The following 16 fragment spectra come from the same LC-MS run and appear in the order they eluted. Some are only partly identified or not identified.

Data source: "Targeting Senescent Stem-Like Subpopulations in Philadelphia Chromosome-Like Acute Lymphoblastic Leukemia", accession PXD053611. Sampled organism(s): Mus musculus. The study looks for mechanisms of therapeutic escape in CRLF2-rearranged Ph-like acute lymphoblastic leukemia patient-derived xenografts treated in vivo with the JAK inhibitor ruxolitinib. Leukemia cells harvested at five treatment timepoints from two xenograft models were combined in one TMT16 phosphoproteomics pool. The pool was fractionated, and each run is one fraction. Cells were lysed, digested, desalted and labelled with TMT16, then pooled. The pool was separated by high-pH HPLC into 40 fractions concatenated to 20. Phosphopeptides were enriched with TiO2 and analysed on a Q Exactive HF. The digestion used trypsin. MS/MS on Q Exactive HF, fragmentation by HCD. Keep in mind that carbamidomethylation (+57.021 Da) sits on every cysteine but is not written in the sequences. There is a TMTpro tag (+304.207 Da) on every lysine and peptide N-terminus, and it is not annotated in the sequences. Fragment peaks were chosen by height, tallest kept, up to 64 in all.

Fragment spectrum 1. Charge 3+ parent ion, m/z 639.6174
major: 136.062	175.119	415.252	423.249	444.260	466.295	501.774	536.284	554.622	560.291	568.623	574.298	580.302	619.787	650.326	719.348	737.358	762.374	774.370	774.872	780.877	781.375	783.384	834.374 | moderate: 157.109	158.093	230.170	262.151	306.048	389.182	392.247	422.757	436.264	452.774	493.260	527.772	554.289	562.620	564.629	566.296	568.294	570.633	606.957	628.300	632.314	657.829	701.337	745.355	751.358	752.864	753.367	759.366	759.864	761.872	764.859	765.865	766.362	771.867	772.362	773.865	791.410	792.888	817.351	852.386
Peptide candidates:
#1 SGS[+79.9663]RGRDS[+79.9663]PYQSR (prob. 90%)
#2 S[+79.9663]GSRGRDS[+79.9663]PYQSR (prob. 5%)
Same sequence; the site is what is uncertain.
Chemical formula: C65[13C]7H120N24[15N]2O31P2
Matched intensity: 25%
Cleavages seen: 5 of 12
Source protein: Serine/arginine-rich splicing factor 9 (Srsf9, Q9D0B0)
Stretches of unproven order: G2-R4, G5-S8, P9-Q11
Peaks accounted for under the best match: 157.109 = y1-H2O, 158.093 = y1-NH3, 175.119 = y1, 262.151 = y2, 389.182 = internal-PYQ, 392.247 = b1, 444.260 = b6-H3PO4++, 501.774 = b7-H3PO4++, 606.957 = prec-H3PO4+++, 632.314 = y5-H2O, 650.326 = y5, 719.348 = y6-H3PO4, 772.362 = b4, 834.374 = y7-H3PO4

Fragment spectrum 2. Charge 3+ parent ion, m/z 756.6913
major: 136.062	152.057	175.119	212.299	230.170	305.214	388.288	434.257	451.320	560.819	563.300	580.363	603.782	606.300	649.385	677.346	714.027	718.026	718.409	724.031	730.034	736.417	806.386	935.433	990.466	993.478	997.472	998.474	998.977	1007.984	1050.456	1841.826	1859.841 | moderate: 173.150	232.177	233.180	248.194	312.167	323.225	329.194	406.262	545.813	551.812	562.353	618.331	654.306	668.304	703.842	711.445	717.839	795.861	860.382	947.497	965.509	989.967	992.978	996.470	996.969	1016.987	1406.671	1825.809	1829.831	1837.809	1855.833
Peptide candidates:
#1 EENEEDREVSS[+79.9663]EK (prob. 95%)
Chemical formula: C77[13C]14H149N20[15N]4O40P
Matched intensity: 38%
Cleavages seen: 11 of 12
Source protein: WD repeat-containing protein 43 (Wdr43, Q6ZQL4)
Stretches of unproven order: S10-S11
Peaks accounted for: 305.214 = whole tag, 406.262 = a1, 434.257 = b1, 451.320 = y1, 560.819 = y7-H3PO4++, 562.353 = y2-H2O, 563.300 = b2, 580.363 = y2, 603.782 = b7++, 618.331 = y8-H3PO4++, 649.385 = y3-H3PO4, 668.304 = b8++, 677.346 = b3, 717.839 = b9++, 724.031 = prec-H3PO4+++, 736.417 = y4-H3PO4, 795.861 = b11-H3PO4++, 806.386 = b4, 860.382 = b12-H3PO4++, 935.433 = b5, 1050.456 = b6

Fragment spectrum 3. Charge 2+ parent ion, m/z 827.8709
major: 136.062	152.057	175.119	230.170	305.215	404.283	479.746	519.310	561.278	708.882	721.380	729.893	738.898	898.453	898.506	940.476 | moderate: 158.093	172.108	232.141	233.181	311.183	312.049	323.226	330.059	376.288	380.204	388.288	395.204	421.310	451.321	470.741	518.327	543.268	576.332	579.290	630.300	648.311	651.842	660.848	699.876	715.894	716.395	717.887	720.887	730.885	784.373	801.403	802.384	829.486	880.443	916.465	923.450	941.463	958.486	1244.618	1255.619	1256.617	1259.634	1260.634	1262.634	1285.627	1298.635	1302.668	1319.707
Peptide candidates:
#1 VDGPRS[+79.9663]PS[+79.9663]YGR (prob. 99%)
Chemical formula: C58[13C]7H106N18[15N]2O26P2
Matched intensity: 27%
Cleavages seen: 7 of 10
Source protein: Serine/arginine-rich splicing factor 1 (Srsf1, Q6PDM2)
Stretches of unproven order: P4-R5, S6-S8
Peaks accounted for: 158.093 = y1-NH3, 175.119 = y1, 232.141 = y2, 305.215 = whole tag, 311.183 = internal-GPR, 376.288 = a1, 395.204 = y3, 404.283 = b1, 519.310 = b2, 561.278 = y5-H3PO4, 576.332 = b3, 829.486 = b5, 898.506 = b6-H3PO4

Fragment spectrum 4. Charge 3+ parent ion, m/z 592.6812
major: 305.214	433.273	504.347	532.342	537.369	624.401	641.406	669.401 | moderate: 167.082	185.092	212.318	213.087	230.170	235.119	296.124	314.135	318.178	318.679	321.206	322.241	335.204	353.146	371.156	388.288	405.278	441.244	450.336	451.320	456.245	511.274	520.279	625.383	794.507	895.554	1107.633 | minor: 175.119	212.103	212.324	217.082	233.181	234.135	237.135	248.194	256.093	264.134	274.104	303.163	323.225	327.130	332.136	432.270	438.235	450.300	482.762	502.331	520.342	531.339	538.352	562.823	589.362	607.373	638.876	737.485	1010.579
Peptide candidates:
#1 M[+15.9949]TQSIIISMK (prob. 75%)
Peaks accounted for: 305.214 = whole tag, 335.204 = y3++, 451.320 = y1, 669.401 = y3, 895.554 = y5, 1107.633 = b7

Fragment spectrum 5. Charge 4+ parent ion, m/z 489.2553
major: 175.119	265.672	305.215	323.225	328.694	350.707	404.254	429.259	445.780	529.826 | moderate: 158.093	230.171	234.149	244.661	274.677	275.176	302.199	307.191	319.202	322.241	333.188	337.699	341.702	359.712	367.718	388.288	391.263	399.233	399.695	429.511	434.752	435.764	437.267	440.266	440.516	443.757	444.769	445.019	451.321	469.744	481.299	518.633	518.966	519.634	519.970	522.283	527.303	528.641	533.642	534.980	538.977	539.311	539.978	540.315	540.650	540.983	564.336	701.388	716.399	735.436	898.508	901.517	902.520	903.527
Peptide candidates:
#1 S[+79.9663]RTS[+79.9663]PAPWKR (prob. 80%)
#2 SRT[+79.9663]S[+79.9663]PAPWKR (prob. 15%)
Same sequence; the site is what is uncertain.
Source protein: Serine/arginine repetitive matrix protein 2 (Srrm2, Q8BTI8)
Peaks accounted for under the best match: 158.093 = y1-NH3, 175.119 = y1, 265.672 = b2-H3PO4++, 305.215 = whole tag, 399.695 = b4-H3PO4++, 437.267 = y4-NH3++, 445.780 = y4++, 481.299 = y5++, 529.826 = y6++, 564.336 = y7-H3PO4++

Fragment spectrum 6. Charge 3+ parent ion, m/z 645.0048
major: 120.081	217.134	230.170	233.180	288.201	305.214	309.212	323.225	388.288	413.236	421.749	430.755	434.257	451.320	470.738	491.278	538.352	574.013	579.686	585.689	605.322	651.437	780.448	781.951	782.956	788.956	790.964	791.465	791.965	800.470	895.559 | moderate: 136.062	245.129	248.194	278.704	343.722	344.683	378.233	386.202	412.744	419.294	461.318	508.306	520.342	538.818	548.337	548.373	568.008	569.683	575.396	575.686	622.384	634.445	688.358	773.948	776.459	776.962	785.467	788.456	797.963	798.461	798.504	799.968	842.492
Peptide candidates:
#1 RRS[+79.9663]SS[+79.9663]PFLSK (prob. 85%)
#2 RRSS[+79.9663]S[+79.9663]PFLSK (prob. 5%)
#3 RRS[+79.9663]S[+79.9663]SPFLSK (prob. 5%)
Same sequence; the site is what is uncertain.
Chemical formula: C66[13C]14H137N19[15N]4O27P2
Matched intensity: 28%
Cleavages seen: 7 of 9
Source protein: Cyclin-dependent kinase 12 (Cdk12, Q14AX6)
Stretches of unproven order: S3-S5
Peaks accounted for under the best match: 120.081 = imm. F, 305.214 = whole tag, 309.212 = b2++, 343.722 = b3-H3PO4++, 451.320 = y1, 461.318 = b1, 470.738 = b5-H3PO4++, 520.342 = y2-H2O, 538.352 = y2, 651.437 = y3, 798.504 = y4, 895.559 = y5

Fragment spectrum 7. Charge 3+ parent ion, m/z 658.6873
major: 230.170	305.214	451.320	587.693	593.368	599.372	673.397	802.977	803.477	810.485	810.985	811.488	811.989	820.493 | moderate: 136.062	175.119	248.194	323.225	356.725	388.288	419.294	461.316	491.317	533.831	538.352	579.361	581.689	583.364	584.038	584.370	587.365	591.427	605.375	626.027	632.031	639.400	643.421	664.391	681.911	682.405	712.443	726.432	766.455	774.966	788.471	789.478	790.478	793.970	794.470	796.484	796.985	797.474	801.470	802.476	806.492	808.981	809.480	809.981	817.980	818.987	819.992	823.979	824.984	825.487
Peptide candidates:
#1 RLS[+79.9663]S[+79.9663]LRASTSK (prob. 85%)
Chemical formula: C65[13C]14H144N20[15N]4O29P2
Matched intensity: 13%
Cleavages seen: 7 of 10
Source protein: Small ribosomal subunit protein eS6 (Rps6, P62754)
Stretches of unproven order: L2-S4, L5-R6
Peaks accounted for: 305.214 = whole tag, 451.320 = y1, 461.316 = b1, 533.831 = y7++, 538.352 = y2, 626.027 = prec-H3PO4+++, 639.400 = y3, 643.421 = b3-H3PO4, 726.432 = y4, 797.474 = y5

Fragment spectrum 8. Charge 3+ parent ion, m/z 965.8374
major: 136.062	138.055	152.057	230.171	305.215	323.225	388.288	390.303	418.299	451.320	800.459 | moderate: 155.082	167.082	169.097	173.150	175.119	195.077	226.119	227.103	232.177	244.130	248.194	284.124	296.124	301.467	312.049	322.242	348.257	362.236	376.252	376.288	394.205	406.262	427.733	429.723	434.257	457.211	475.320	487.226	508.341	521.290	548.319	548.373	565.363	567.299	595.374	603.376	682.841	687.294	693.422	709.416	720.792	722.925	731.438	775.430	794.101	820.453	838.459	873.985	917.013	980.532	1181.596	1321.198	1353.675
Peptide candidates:
#1 LGQQS[+79.9663]PKDTAEVDENSGK (prob. 99%)
Chemical formula: C101[13C]21H203N26[15N]6O45P
Matched intensity: 38%
Cleavages seen: 11 of 17
Source protein: ATP-dependent RNA helicase DDX51 (Ddx51, Q6P9R1)
Stretches of unproven order: S5-D8, T9-A10, E11-D13
Peaks accounted for: 305.215 = whole tag, 390.303 = a1, 418.299 = b1, 451.320 = y1, 475.320 = b2, 508.341 = y2, 595.374 = y3, 603.376 = b3, 709.416 = y4, 722.925 = b8-H3PO4++, 731.438 = b4, 800.459 = b5-H3PO4, 820.453 = y5-H2O, 838.459 = y5, 980.532 = b13-H3PO4++, 1181.596 = y8, 1353.675 = y10

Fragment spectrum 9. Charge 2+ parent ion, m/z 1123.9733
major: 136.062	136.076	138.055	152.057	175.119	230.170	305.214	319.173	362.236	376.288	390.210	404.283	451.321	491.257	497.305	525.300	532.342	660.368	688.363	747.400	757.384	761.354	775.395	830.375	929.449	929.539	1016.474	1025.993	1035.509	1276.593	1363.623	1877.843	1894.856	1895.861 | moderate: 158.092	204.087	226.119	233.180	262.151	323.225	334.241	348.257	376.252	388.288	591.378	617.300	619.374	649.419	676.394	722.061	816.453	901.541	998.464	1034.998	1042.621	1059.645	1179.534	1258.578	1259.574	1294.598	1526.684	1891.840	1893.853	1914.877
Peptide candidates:
#1 GYYSPYS[+79.9663]VSGSGS[+79.9663]TAGSR (prob. 45%)
#2 GYYSPYSVS[+79.9663]GSGS[+79.9663]TAGSR (prob. 30%)
#3 GYYSPYS[+79.9663]VSGS[+79.9663]GSTAGSR (prob. 5%)
Same sequence; the site is what is uncertain.
Source protein: Plectin (Plec, Q9QXS1)
Peaks accounted for under the best match: 136.076 = imm. Y, 158.092 = y1-NH3, 175.119 = y1, 262.151 = y2, 305.214 = whole tag, 319.173 = y3, 334.241 = a1, 362.236 = b1, 390.210 = y4, 491.257 = y5, 497.305 = a2, 525.300 = b2, 617.300 = y7-H3PO4, 660.368 = a3, 688.363 = b3, 747.400 = a4, 757.384 = b4-H2O, 761.354 = y9-H3PO4, 775.395 = b4, 1035.509 = b6

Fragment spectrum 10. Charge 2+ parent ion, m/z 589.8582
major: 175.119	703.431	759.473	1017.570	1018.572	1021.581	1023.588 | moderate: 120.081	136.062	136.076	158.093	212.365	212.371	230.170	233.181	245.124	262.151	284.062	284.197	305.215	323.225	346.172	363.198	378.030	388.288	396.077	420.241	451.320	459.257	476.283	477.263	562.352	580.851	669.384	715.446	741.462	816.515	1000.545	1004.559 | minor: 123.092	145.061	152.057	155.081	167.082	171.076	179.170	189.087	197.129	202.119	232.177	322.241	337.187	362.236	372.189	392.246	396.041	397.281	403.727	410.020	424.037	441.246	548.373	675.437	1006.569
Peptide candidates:
#1 DGLILTSR (prob. 99%)
Chemical formula: C45[13C]7H92N12[15N]2O16
Matched intensity: 52%
Cleavages seen: 6 of 7
Source protein: Parkinson disease protein 7 homolog (Park7, Q99LX0)
Stretches of unproven order: none
Peaks accounted for: 158.093 = y1-NH3, 171.076 = internal-TS-H2O, 175.119 = y1, 189.087 = internal-TS, 245.124 = y2-NH3, 262.151 = y2, 284.197 = internal-GLI, 305.215 = whole tag, 346.172 = y3-NH3, 363.198 = y3, 392.246 = a1, 397.281 = internal-GLIL, 420.241 = b1, 459.257 = b2-H2O, 476.283 = y4, 477.263 = b2, 562.352 = a3, 580.851 = prec-H2O++, 675.437 = a4, 703.431 = b4, 741.462 = y7-H2O, 759.473 = y7, 816.515 = b5

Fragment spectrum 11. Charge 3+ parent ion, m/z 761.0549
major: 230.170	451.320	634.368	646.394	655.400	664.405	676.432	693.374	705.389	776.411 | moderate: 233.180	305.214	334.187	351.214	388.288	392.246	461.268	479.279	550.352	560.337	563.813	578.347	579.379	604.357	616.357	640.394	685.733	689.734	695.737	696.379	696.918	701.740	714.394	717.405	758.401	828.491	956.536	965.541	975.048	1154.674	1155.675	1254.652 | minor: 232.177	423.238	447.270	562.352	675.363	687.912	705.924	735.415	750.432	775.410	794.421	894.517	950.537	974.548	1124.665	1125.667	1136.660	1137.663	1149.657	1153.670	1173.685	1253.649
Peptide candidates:
#1 SSVDT[+79.9663]PPRLST[+79.9663]PQK (prob. 75%)
#2 SSVDT[+79.9663]PPRLS[+79.9663]TPQK (prob. 20%)
Same sequence; the site is what is uncertain.
Source protein: Male-specific lethal 1 homolog (Msl1, Q6PDM1)
Peaks accounted for under the best match: 305.214 = whole tag, 351.214 = internal-PPR, 392.246 = b1, 451.320 = y1, 461.268 = b2-H2O, 479.279 = b2, 550.352 = a3, 560.337 = b3-H2O, 562.352 = y2-NH3, 563.813 = b8-H3PO4++, 578.347 = b3, 579.379 = y2, 655.400 = y9-H3PO4++, 675.363 = b4-H2O, 676.432 = y3, 693.374 = b4, 776.411 = b5-H3PO4

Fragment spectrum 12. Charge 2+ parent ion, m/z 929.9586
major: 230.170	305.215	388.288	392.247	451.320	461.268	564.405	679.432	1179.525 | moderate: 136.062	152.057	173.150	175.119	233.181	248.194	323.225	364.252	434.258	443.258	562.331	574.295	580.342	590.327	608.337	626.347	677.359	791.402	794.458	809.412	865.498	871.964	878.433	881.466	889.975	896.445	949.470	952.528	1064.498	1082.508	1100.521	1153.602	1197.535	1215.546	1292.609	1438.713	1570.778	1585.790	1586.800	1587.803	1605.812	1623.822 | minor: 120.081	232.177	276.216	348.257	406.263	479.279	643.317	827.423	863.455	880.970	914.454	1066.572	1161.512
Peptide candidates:
#1 SSFS[+79.9663]NSADDIK (prob. 85%)
#2 SS[+79.9663]FSNSADDIK (prob. 15%)
Same sequence; the site is what is uncertain.
Chemical formula: C64[13C]14H126N15[15N]4O30P
Matched intensity: 53%
Cleavages seen: 10 of 10
Source protein: Chromobox protein homolog 5 (Cbx5, Q61686)
Stretches of unproven order: none
Peaks accounted for under the best match: 120.081 = imm. F, 305.215 = whole tag, 364.252 = a1, 392.247 = b1, 451.320 = y1, 461.268 = b2-H2O, 479.279 = b2, 564.405 = y2, 608.337 = b3-H2O, 626.347 = b3, 679.432 = y3, 794.458 = y4, 809.412 = b5-H3PO4, 865.498 = y5, 880.970 = prec-H3PO4++, 881.466 = prec-H3PO4++ isotope, 896.445 = b6-H3PO4, 952.528 = y6, 1066.572 = y7, 1082.508 = b8-H3PO4, 1197.535 = b9-H3PO4

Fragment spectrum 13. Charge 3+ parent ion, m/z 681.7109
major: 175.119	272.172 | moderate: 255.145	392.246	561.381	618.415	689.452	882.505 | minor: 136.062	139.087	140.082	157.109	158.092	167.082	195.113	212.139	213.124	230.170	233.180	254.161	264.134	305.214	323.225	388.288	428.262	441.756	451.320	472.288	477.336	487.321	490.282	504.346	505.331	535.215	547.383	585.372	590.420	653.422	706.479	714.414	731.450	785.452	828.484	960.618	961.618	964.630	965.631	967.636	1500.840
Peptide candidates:
#1 SILAKPSSS[+79.9663]PDPR (prob. 75%)
#2 SILAKPSS[+79.9663]SPDPR (prob. 20%)
Same sequence; the site is what is uncertain.
Source protein: Death-inducer obliterator 1 (Dido1, Q8C9B9)
Peaks accounted for under the best match: 157.109 = y1-H2O, 158.092 = y1-NH3, 175.119 = y1, 254.161 = y2-H2O, 255.145 = y2-NH3, 272.172 = y2, 305.214 = whole tag, 392.246 = b1, 477.336 = a2, 487.321 = b2-H2O, 504.346 = internal-AK, 505.331 = b2, 561.381 = b5++, 590.420 = a3, 618.415 = b3, 653.422 = b7++, 689.452 = b4, 731.450 = b9-H3PO4++

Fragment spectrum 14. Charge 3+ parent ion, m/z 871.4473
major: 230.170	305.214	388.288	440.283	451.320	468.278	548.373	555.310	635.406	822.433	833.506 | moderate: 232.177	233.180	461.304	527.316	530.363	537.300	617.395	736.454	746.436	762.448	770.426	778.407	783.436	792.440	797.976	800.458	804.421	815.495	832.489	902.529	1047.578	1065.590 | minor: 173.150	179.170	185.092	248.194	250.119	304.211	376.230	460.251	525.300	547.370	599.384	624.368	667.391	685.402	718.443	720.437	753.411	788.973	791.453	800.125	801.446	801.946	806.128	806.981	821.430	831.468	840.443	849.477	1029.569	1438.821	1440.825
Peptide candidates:
#1 YSPTS[+79.9663]PKYS[+79.9663]PTSPK (prob. 90%)
#2 YSPTSPKY[+79.9663]S[+79.9663]PTSPK (prob. 5%)
Same sequence; the site is what is uncertain.
Chemical formula: C94[13C]21H183N19[15N]6O38P2
Matched intensity: 64%
Cleavages seen: 8 of 13
Source protein: DNA-directed RNA polymerase II subunit RPB1 (Polr2a, P08775)
Stretches of unproven order: P3-T4, S5-S9
Peaks accounted for under the best match: 185.092 = internal-SP, 305.214 = whole tag, 440.283 = a1, 451.320 = y1, 468.278 = b1, 527.316 = a2, 530.363 = y2-H2O, 537.300 = b2-H2O, 548.373 = y2, 555.310 = b2, 617.395 = y3-H2O, 624.368 = a3, 635.406 = y3, 718.443 = y4-H2O, 736.454 = y4, 753.411 = b4, 797.976 = y9-H3PO4++, 815.495 = y5-H2O, 822.433 = b5-H3PO4, 833.506 = y5, 902.529 = y6-H3PO4, 1065.590 = y7-H3PO4

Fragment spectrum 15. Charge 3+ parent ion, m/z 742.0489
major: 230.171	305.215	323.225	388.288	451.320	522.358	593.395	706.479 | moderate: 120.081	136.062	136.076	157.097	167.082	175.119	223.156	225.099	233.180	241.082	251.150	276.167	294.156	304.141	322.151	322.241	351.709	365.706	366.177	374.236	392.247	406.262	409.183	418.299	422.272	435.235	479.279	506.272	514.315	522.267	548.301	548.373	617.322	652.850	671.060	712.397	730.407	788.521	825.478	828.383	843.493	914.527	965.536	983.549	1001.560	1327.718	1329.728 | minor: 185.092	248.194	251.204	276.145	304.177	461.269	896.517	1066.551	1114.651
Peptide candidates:
#1 SSS[+79.9663]S[+79.9663]LLASPSHIAAK (prob. 85%)
#2 SSS[+79.9663]SLLAS[+79.9663]PSHIAAK (prob. 5%)
#3 SS[+79.9663]SS[+79.9663]LLASPSHIAAK (prob. 5%)
Same sequence; the site is what is uncertain.
Chemical formula: C78[13C]14H158N20[15N]4O34P2
Matched intensity: 55%
Cleavages seen: 9 of 14
Source protein: Extended synaptotagmin-2 (Esyt2, Q3TZZ7)
Stretches of unproven order: S3-A7, P9-S10
Peaks accounted for under the best match: 157.097 = internal-SP-CO, 167.082 = internal-SP-H2O, 185.092 = internal-SP, 223.156 = internal-HI-CO, 225.099 = internal-SH, 251.150 = internal-HI, 304.141 = internal-PSH-H2O, 305.215 = whole tag, 322.151 = internal-PSH, 392.247 = b1, 409.183 = internal-SPSH, 422.272 = y5++, 435.235 = internal-PSHI, 451.320 = y1, 461.269 = b2-H2O, 479.279 = b2, 506.272 = internal-PSHIA, 514.315 = y7++, 522.358 = y2, 548.301 = b3-H3PO4, 593.395 = y3, 706.479 = y4, 828.383 = b5-H3PO4, 1114.651 = y8

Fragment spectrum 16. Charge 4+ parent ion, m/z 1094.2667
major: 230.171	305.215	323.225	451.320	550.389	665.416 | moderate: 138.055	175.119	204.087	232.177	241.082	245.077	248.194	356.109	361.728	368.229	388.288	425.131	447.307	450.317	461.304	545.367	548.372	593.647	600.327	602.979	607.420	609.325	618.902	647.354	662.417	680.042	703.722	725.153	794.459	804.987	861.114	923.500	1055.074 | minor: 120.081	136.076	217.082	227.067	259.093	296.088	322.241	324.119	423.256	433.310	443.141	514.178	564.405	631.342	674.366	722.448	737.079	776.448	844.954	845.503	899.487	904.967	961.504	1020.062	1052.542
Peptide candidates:
#1 GVKPVFSIGDEEEY[+79.9663]DTDEIDSSSM[+15.9949]SDDDRK (prob. 30%)
#2 GVKPVFSIGDEEEYDTDEIDS[+79.9663]SSM[+15.9949]SDDDRK (prob. 15%)
#3 GVKPVFSIGDEEEYDT[+79.9663]DEIDSSSM[+15.9949]SDDDRK (prob. 10%)
#4 GVKPVFSIGDEEEYDTDEIDSSSM[+15.9949]S[+79.9663]DDDRK (prob. 10%)
Same sequence; the site is what is uncertain.
Peaks accounted for under the best match: 120.081 = imm. F, 136.076 = imm. Y, 305.215 = whole tag, 361.728 = y3++, 433.310 = a2, 447.307 = b3++, 451.320 = y1, 461.304 = b2, 545.367 = b5++, 607.420 = y2, 618.902 = b6++, 662.417 = b7++, 722.448 = y3, 804.987 = b10++